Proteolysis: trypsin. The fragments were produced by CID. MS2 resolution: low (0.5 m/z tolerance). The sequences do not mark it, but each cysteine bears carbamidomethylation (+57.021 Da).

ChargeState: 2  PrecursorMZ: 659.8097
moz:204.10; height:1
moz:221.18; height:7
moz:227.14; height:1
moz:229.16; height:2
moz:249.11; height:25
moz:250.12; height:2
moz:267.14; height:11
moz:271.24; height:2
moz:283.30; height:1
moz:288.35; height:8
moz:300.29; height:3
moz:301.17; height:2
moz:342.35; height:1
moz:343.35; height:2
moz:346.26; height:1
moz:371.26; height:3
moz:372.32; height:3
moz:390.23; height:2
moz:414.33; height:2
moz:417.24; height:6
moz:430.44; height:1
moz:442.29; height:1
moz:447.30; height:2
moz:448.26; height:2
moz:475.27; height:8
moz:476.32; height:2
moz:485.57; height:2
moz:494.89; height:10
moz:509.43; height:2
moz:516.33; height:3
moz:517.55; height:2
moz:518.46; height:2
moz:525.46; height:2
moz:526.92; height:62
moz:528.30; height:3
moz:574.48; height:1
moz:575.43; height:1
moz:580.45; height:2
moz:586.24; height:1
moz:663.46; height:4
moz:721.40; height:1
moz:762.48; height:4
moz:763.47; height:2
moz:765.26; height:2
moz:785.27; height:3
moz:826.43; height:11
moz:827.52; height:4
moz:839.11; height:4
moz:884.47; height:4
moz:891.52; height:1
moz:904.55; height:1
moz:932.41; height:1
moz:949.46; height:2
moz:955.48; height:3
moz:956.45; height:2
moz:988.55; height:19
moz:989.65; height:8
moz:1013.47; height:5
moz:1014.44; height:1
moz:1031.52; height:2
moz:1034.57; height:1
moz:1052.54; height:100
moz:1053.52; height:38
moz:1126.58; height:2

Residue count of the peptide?
Number of residues: 10.

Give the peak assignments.
249.11: b(2)-H2O, 267.14: b(2), 288.35: y(2), 417.24: y(3), 475.27: b(4)-H2O, 476.32: b(4)-H2O isotope, 516.33: y(4), 526.92: y(8)++, 663.46: y(5), 785.27: b(6)-H2O, 826.43: y(6), 827.52: y(6) isotope, 884.47: b(7)-H2O, 955.48: y(7), 956.45: y(7) isotope, 1013.47: b(8)-H2O, 1014.44: b(8)-H2O isotope, 1031.52: b(8), 1052.54: y(8), 1053.52: y(8) isotope

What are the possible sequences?
EHPEYM(+15.99)VELR
Match confidence: firm, 99%
Could also be: none

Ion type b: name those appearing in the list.
b2 and b8.